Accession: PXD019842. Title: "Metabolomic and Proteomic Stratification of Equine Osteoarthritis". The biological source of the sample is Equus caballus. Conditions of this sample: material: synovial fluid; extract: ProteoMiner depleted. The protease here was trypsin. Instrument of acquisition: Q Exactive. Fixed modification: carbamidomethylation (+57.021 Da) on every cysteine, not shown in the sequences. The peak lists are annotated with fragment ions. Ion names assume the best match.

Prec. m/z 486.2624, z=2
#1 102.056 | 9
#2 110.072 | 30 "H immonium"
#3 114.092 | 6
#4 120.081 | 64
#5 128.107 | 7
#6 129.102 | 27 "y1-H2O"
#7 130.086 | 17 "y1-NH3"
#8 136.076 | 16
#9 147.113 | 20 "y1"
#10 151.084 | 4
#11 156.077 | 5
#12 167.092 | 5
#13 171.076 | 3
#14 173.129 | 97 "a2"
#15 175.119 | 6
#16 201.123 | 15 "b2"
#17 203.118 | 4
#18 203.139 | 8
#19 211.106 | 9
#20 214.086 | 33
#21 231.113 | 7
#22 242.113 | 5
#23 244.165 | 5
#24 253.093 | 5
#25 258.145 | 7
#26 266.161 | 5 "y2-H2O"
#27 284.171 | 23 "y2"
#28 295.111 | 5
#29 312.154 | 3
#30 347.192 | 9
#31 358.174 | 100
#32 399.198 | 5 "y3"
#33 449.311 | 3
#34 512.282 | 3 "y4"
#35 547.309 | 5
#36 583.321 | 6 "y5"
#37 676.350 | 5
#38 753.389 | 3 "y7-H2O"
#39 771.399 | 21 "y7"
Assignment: SISTALDHK
Assignment confidence: very high, 99%
Close rivals: none
Formula: C41H70N12O15
Theoretical neutral mass: 970.5084 Da
Error: +1.9 ppm
Protein: Apolipoprotein B (APOB, A0A3Q2HRX3)
Protein positions: 1953-1961
Species: Equus caballus
Observed mass: 970.510 Da